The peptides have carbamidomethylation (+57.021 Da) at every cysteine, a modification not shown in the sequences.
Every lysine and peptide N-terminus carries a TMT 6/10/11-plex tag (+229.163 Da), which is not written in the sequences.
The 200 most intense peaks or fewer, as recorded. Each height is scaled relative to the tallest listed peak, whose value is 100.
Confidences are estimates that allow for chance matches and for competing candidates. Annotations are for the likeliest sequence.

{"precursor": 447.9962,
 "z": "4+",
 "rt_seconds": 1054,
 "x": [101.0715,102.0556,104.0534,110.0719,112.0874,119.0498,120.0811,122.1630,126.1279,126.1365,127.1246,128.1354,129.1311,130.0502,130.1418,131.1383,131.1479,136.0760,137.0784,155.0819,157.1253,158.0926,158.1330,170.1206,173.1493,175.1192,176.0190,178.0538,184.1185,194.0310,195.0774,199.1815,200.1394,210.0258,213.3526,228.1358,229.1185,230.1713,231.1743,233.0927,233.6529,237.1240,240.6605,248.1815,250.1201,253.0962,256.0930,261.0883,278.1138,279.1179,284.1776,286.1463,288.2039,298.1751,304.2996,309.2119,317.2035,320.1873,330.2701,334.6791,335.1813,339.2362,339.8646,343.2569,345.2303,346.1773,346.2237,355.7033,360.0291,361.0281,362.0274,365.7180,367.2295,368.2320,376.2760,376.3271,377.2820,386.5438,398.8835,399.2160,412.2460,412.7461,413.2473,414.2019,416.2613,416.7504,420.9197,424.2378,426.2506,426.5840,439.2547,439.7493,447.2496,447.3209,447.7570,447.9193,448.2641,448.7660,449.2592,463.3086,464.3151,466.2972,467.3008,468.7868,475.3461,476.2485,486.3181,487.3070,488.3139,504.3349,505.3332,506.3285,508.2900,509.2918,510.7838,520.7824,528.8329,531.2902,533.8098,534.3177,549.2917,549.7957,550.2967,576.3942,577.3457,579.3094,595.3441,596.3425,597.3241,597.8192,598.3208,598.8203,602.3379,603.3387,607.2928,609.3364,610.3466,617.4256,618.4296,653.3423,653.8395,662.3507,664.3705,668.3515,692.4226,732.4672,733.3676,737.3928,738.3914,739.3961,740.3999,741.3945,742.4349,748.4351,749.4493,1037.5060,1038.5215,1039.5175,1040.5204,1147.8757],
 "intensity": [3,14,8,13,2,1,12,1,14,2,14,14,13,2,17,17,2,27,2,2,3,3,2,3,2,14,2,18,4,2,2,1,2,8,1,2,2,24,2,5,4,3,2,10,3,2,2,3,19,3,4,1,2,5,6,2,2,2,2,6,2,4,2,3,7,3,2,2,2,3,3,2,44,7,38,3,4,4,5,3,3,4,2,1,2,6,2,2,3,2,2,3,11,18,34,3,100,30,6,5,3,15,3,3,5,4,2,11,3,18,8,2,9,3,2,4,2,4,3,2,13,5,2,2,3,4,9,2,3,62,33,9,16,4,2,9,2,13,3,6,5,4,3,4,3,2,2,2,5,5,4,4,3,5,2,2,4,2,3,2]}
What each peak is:
imm Q	101.0715
imm E	102.0556
imm H	110.0719
reporter	126.1279
reporter	126.1365
reporter	127.1246
reporter	128.1354
reporter	129.1311
reporter	130.1418
reporter	131.1383
reporter	131.1479
b1++	184.1185
intact tag	230.1713
intact tag isotope	231.1743
b2++	233.6529
b3++	298.1751
a1+	339.2362
b1+	367.2295
b1+ isotope	368.2320
y1+	376.2760
y1+ isotope	377.2820
b2+	466.2972
b2+ isotope	467.3008
y2-NH3+	487.3070
y2-NH3+ isotope	488.3139
y2+	504.3349
y7++	520.7824
y8++	549.2917
y8++ isotope	549.7957
y8++ 2nd isotope	550.2967
b3+	595.3441
b3+ isotope	596.3425
y9++	597.8192
y9++ isotope	598.3208
y9++ 2nd isotope	598.8203
Suggested sequence: HVEPGNTAVEQK with a sodium ion in place of a proton (+21.982 Da) (unlocalised)
Posterior probability: 45%
Alternatives: HVEPGNTAVQEK plus a sodium ion in place of a proton (+21.982 Da), site not determined (30%)

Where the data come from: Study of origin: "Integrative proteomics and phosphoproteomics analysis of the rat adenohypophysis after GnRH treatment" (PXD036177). The material is from Rattus norvegicus. Conditions of this sample: material: adenohypophysis; multiplexed conditions: negative control and GnRH (gonadorelin) treated. Digest: trypsin. The spectra come from Q Exactive HF, and fragmentation was by HCD.